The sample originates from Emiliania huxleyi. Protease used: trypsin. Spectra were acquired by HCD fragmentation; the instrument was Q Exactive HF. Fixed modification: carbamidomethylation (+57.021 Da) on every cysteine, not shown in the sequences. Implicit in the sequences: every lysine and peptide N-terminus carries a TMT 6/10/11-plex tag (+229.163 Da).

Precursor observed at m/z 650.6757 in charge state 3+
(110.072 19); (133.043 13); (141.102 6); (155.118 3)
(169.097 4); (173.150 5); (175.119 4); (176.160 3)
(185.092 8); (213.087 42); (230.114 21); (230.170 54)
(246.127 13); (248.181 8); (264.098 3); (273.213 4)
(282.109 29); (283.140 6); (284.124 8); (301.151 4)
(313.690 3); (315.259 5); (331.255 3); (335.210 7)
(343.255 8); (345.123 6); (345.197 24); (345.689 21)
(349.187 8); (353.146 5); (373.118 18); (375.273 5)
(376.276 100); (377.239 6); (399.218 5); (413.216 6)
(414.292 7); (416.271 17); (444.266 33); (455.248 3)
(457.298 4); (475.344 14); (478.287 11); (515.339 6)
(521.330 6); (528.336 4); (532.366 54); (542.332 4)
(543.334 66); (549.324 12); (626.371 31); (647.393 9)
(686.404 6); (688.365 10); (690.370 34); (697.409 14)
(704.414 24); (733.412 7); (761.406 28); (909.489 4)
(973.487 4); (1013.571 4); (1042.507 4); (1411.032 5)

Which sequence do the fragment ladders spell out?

The precursor, m/z 650.6757 with charge state 3+, has neutral mass 1949.005 Da.

y series read C-terminus first; origin at water plus a proton (19.018):
y1 376.276: +357.258 = K(+229.16)
y2 475.344: +99.068 = V
y3 532.366: +57.022 = G
y4 647.393: +115.027 = D
y5 704.414: +57.021 = G
Step from the final y ion to the whole peptide (MH+): 1245.60 = a stretch that the mass alone does not identify

Reading from the N-terminal end, the b series starts at a proton (1.007):
b1 345.197: +344.190 = D with the terminal +229.16
b2 444.266: +99.069 = V
b3 543.334: +99.068 = V
b4 690.370: +147.036 = M(+15.99)
b5 761.406: +71.036 = A
b7 973.487: +212.081 = a gap that fits D + P (order open)

Between the cleavages of b 973.487 and y 704.414, by the precursor mass: 273.12 = a gap that fits C(+57.02) + L/I, or S + W (order open)

That gives DVVM[Oxidation]A(212.081 Da)(273.12 Da)GDGVK; these steps do not settle the rest.

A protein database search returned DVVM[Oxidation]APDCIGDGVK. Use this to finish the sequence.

212.081 = PD (calculated 212.080)
273.12 = C[Carbamidomethyl]I (calculated 273.115)
The whole peptide comes to 1949.000 Da, against 1949.005 measured.

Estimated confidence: 99%
Peak assignments: 133.043 imm C(cam), 141.102 int AP-CO, 169.097 int AP, 185.092 int PD-CO, 213.087 int PD, 230.170 whole tag, 284.124 int APD, 345.197 b1, 373.118 int PDC, 376.276 y1, 416.271 a2, 444.266 b2, 475.344 y2, 515.339 a3, 532.366 y3, 543.334 b3, 626.371 b4-CH4SO, 647.393 y4, 686.404 y5-H2O, 690.370 b4, 697.409 b5-CH4SO, 704.414 y5, 733.412 a5, 761.406 b5, 909.489 b7-CH4SO, 973.487 b7